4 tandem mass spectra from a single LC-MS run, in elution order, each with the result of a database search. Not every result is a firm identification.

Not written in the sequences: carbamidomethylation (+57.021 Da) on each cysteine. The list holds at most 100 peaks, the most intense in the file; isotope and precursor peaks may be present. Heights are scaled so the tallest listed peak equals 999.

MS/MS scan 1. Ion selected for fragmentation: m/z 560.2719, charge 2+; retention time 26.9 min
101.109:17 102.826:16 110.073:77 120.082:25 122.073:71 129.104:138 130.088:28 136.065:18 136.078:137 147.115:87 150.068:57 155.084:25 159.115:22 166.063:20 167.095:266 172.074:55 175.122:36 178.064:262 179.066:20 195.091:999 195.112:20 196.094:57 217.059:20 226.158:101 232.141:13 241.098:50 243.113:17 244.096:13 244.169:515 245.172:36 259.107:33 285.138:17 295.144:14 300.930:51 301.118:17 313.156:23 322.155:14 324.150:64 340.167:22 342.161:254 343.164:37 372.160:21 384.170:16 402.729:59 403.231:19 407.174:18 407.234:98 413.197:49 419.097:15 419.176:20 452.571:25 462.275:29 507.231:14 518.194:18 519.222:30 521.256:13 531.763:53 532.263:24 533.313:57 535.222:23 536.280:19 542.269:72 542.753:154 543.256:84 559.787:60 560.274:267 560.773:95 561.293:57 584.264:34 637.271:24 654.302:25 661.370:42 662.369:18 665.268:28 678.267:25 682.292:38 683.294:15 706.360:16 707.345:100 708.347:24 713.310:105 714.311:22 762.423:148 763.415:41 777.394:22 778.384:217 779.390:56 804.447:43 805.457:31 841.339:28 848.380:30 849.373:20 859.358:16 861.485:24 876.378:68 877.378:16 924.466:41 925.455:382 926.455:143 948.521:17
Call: GHFAGNQ[+0.9840]YPK [strong, 95%]
Modifications: deamidation on Q7; Protein match: Pyruvate dehydrogenase E1 component subunit alpha (pdhA, A0A1D2LH44)
Peak annotations: 195.09 -> b2, 244.17 -> y2, 925.46 -> y8, 560.27 -> p^2, 167.10 -> a2, 342.16 -> b3, 778.38 -> y7, 926.46 -> y8+i, 129.10 -> y1-18, 136.08 -> imm Y, 713.31 -> b7, 226.16 -> y2-18, 707.35 -> y6, 407.23 -> y3, 560.77 -> p^2+i, 147.12 -> y1, 110.07 -> imm H, 876.38 -> b8, 324.15 -> b3-18, 196.09 -> b2+i, 779.39 -> y7+i, 172.07 -> int GN, 531.76 -> y9^2, 413.20 -> b4, 343.16 -> b3+i, 245.17 -> y2+i, 584.26 -> b6, 848.38 -> a8, 130.09 -> y1-17, 120.08 -> imm F, 708.35 -> y6+i, 532.26 -> y9^2+i, 714.31 -> b7+i, 372.16 -> int AGNQ[+0.9840], 536.28 -> y4, 301.12 -> int GNQ[+0.9840], 243.11 -> int AGN, 285.14 -> int HF, 101.11 -> imm K, 877.38 -> b8+i, 244.10 -> int NQ[+0.9840]

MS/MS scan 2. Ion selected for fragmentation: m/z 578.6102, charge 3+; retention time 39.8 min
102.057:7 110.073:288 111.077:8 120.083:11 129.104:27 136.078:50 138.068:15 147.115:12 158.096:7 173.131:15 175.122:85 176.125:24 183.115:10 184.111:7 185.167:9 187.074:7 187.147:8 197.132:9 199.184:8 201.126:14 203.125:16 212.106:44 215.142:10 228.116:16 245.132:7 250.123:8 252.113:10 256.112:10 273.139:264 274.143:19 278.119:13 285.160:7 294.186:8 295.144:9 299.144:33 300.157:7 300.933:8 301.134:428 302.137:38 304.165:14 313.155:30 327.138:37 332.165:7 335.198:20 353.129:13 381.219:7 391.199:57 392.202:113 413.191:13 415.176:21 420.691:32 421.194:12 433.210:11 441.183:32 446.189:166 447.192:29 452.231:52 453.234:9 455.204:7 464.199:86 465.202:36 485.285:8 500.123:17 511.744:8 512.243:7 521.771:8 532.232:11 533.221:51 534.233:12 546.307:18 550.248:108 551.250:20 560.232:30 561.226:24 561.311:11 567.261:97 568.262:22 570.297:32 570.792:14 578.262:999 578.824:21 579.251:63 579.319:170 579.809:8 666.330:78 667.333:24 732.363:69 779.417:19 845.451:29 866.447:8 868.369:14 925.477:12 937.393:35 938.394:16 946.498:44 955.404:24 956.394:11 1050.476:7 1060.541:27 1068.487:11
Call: LNHEGN[-17.0265]GYSLVDYNR [weak, 45%]; alternatively LN[-17.0265]HEGNGYSLVDYNR [very weak, 20%]; alternatively something unlisted [very weak, 35%]
The fragments leave the site open.
Peak annotations, taking the likeliest candidate: 110.07 -> imm H, 567.26 -> y4, 175.12 -> y1, 666.33 -> y5, 452.23 -> y3, 136.08 -> imm Y, 937.39 -> b9-18, 955.40 -> b9, 176.13 -> y1+i, 667.33 -> y5+i, 568.26 -> y4+i, 779.42 -> y6, 938.39 -> b9-18+i, 868.37 -> b8, 534.23 -> b5-17, 1068.49 -> b10, 453.23 -> y3+i, 866.45 -> y7, 111.08 -> imm H+i, 1050.48 -> b10-18, 102.06 -> imm E, 158.10 -> y1-17

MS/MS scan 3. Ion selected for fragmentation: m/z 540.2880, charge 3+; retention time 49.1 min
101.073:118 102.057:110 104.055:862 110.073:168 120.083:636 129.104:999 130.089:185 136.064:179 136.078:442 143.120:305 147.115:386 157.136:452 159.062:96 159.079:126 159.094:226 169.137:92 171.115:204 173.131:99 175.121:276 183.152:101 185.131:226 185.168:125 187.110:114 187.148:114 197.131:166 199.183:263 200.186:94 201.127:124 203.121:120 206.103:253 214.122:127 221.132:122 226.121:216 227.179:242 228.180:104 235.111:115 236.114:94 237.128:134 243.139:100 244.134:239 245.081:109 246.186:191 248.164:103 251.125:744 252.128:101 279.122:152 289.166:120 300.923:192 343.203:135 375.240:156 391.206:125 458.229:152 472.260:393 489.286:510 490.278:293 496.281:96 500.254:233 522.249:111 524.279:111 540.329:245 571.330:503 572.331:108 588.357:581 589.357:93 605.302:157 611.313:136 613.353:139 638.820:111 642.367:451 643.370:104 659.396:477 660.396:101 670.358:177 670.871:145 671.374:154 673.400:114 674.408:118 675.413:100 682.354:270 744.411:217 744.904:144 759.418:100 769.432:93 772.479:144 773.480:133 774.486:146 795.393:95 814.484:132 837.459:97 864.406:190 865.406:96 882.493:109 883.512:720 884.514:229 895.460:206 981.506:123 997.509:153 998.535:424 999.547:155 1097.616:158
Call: MFDKVDQ[-17.0265]LAVNSIR [moderate, 70%]; alternatively something unlisted [very weak, 30%]
Peak annotations: 104.06 -> imm M, 251.13 -> a2, 883.51 -> y8, 120.08 -> imm F, 588.36 -> y5, 489.29 -> y4, 571.33 -> y5-17, 659.40 -> y6, 642.37 -> y6-17, 998.54 -> y9, 472.26 -> y4-17, 175.12 -> y1, 884.51 -> y8+i, 744.41 -> y13^2, 1097.62 -> y10, 375.24 -> y3, 999.55 -> y9+i, 671.37 -> y12^2+i, 458.23 -> int DKVD, 279.12 -> b2, 670.87 -> y12^2, 772.48 -> y7, 613.35 -> y11^2, 343.20 -> int DKV, 773.48 -> y7+i, 391.21 -> int FDK, 981.51 -> y9-17, 522.25 -> b4, 572.33 -> y5-17+i, 643.37 -> y6-17+i, 660.40 -> y6+i, 252.13 -> a2+i, 589.36 -> y5+i

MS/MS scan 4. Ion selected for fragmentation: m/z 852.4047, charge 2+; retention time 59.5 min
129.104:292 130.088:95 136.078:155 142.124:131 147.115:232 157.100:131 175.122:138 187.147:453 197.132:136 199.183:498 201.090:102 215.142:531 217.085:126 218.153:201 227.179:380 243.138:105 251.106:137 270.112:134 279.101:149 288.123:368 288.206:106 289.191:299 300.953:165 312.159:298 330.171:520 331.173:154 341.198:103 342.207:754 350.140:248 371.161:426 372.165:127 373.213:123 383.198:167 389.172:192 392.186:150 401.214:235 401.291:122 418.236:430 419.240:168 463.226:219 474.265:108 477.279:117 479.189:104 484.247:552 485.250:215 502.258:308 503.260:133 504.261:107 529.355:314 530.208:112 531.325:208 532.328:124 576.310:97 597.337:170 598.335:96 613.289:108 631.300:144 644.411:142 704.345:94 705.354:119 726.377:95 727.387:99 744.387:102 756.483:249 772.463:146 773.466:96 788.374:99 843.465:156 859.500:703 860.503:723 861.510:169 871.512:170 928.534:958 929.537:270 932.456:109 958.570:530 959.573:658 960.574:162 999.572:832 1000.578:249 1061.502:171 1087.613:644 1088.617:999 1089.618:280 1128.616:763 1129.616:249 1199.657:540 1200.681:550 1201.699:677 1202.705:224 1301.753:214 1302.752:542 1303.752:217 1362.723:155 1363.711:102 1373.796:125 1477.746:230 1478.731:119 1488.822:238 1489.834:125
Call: not identified

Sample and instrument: The sample: material: bacterial cells; medium: meat simulation medium; time: exponential growth phase. Proteins were cut into peptides with trypsin. Instrument used: Q Exactive HF-X. Fragmentation used: HCD.